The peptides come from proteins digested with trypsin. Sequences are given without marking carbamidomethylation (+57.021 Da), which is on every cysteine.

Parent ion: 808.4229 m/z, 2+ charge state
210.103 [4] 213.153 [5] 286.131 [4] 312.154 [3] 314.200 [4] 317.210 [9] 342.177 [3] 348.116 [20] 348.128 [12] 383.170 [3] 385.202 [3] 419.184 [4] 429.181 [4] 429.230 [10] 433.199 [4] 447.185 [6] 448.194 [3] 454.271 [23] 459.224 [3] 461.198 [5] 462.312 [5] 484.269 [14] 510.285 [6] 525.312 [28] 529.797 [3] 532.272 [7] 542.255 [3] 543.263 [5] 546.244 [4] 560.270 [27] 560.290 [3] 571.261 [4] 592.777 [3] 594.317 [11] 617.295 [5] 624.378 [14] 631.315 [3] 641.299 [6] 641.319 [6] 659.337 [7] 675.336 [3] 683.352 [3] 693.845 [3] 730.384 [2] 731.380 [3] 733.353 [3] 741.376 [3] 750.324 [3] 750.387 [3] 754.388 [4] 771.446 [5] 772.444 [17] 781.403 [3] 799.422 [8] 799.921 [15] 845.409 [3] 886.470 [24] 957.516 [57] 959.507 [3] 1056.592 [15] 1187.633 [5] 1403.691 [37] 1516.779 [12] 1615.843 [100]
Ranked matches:
1. VLTDMVADFVAHIGK | secure
PTMs: none
Chemical formula: C73H118N18O21S
Share of listed intensity explained: 68%
Cleavages seen: 11 of 14
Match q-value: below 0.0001
Order taken from the database: H12-K15
Annotated peaks:
454.271 → y_4
525.312 → y_5
624.378 → y_6
771.446 → y_7
886.470 → y_8
957.516 → y_9
1056.592 → y_10
1187.633 → y_11
594.317 → y_11++
1403.691 → y_13
1516.779 → y_14
314.200 → b_3
429.230 → b_4
560.270 → b_5
659.337 → b_6
730.384 → b_7
845.409 → b_8
693.845 → y_13-NH3++
750.387 → y_14-NH3++
542.255 → b_5-H2O
641.319 → b_12-H2O++
799.422 → precursor-H2O++
799.921 → precursor-NH3++
1615.843 → precursor
447.185 → internal TDMV